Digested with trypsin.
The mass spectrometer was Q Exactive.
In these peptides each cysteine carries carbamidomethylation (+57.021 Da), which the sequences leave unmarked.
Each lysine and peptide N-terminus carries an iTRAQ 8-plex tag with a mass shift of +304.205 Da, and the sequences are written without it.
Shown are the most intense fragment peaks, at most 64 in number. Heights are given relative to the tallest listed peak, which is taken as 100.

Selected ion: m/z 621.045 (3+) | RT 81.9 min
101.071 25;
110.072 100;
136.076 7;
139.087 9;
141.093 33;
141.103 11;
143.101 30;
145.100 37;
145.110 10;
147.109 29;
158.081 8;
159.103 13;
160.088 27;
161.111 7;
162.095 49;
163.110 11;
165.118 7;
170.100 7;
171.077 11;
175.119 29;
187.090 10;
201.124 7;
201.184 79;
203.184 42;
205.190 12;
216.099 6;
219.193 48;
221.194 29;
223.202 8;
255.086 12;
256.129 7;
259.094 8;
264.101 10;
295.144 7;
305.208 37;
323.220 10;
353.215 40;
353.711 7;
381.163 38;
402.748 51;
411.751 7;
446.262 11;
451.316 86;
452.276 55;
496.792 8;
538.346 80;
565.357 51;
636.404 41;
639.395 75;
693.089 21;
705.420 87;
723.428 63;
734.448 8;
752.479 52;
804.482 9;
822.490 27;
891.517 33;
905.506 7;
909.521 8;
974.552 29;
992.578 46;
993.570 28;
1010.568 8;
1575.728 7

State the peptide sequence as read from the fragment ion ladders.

With m/z 621.045 and charge 3+, the precursor has a neutral mass of 1860.113 Da.

y ladder as read from the C-terminus, with water plus a proton (19.018) as the base:
y1 451.316: +432.298 = K(+304.21)
y2 538.346: +87.030 = S
y3 639.395: +101.049 = T
y4 752.479: +113.084 = L/I
Subtracting the last y ion from MH+: 1108.64 = residues left unassigned

Reading the b ions from the N-terminus, with a proton (1.007) as the start:
b1 452.276: +451.269 = F with the terminal +304.21
b2 565.357: +113.081 = L/I
b3 636.404: +71.047 = A
b4 723.428: +87.024 = S
b5 822.490: +99.062 = V
b6 909.521: +87.031 = S
b7 1010.568: +101.047 = T

Given the precursor mass, the b ion at 1010.568 and the y ion at 752.479 break bonds that are 99.08 apart: V

With a calculated mass of 1860.118 Da, FLASVSTVLTSK is the matched peptide. Caveat: nothing in these steps tells L from I.

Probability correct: 99%
Matched peaks: int TV at 201.12, intact tag at 305.21, y1 at 451.32, b1 at 452.28, y2 at 538.35, b2 at 565.36, b3 at 636.40, y3 at 639.40, y11++ at 705.42, b4 at 723.43, y4 at 752.48, b5-H2O at 804.48, b5 at 822.49, b6-H2O at 891.52, b6 at 909.52, b7-H2O at 992.58, b7 at 1010.57